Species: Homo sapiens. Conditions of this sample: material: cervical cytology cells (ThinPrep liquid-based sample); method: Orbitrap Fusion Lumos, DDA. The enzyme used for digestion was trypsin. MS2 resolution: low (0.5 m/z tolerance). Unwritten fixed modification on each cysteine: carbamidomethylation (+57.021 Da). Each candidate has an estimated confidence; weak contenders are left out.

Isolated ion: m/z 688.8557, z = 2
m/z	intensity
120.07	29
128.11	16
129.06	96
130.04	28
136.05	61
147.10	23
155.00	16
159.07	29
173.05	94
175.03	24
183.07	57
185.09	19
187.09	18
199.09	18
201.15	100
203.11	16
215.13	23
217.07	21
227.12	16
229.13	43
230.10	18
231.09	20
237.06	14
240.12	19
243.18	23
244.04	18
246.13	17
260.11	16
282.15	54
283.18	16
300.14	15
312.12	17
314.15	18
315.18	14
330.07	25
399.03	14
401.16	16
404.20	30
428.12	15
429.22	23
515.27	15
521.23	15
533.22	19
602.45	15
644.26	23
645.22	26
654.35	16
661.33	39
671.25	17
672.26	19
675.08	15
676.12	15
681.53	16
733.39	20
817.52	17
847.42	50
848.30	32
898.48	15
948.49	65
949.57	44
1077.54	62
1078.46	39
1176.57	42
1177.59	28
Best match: VTVETWQEGSLK, very high, 99%
Mods: none
Formula: C61H97N15O21
Calculated mass: 1375.6983 Da
Error: -1.1 ppm
Cleavages seen: 9 of 11
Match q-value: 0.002
Organism: Homo sapiens
Neutral mass: 1375.697 Da
Termini: one end was not made by the enzyme
Order not shown by the fragments: V1-T2, G9-S10
Peak identities:
  129.06 y1-H2O
  147.10 y1
  159.07 immonium W
  173.05 a2
  183.07 b2-H2O
  201.15 b2
  243.18 y2-NH3
  260.11 y2
  282.15 b3-H2O
  300.14 b3
  401.16 a4
  404.20 y4
  429.22 b4
  515.27 y5-H2O
  533.22 y5
  661.33 y6
  847.42 y7
  848.30 y7 M+1
  948.49 y8
  949.57 y8 M+1
  1077.54 y9
  1078.46 y9 M+1
  1176.57 y10
  1177.59 y10 M+1